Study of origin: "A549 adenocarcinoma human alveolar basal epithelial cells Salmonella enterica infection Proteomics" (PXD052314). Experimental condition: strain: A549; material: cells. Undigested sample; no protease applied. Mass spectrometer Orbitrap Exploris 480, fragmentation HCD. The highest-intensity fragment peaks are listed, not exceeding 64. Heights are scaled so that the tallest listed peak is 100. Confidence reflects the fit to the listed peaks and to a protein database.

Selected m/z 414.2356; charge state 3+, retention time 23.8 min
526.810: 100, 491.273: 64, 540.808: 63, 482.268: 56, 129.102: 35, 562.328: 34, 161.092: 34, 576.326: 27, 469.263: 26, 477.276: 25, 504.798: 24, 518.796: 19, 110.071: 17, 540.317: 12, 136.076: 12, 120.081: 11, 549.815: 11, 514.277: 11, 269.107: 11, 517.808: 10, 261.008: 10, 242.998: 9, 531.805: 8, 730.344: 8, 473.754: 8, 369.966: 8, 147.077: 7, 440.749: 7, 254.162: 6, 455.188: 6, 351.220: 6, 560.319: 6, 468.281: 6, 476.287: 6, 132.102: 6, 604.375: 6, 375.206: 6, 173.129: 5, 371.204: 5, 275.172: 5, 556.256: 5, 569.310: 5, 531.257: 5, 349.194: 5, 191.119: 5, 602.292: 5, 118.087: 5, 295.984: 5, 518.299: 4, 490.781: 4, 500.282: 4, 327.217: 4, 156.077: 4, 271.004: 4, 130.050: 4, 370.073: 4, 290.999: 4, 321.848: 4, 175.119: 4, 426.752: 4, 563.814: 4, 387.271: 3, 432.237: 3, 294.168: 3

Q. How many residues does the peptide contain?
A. A total of 11 residues.

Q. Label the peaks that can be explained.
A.
161.092	y2 +AA
254.162	b2 +PR
440.749	b7++
491.273	b8++ +T
540.808	b9++ +V
576.326	b10++ +A
563.814	y10-NH3++
375.206	b6-H2O++
432.237	b7-NH3++
482.268	b8-H2O++
531.805	b9-H2O++
110.071	imm. H
136.076	imm. Y

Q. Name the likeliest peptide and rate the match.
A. PRHGRYLTVAA
ID confidence: confident, 99%

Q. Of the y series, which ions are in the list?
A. y2.

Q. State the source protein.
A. Tubulin beta-4A chain (TUBB4A, P04350, Homo sapiens), residues 305 to 315 (other genes whose proteins hold it: 4).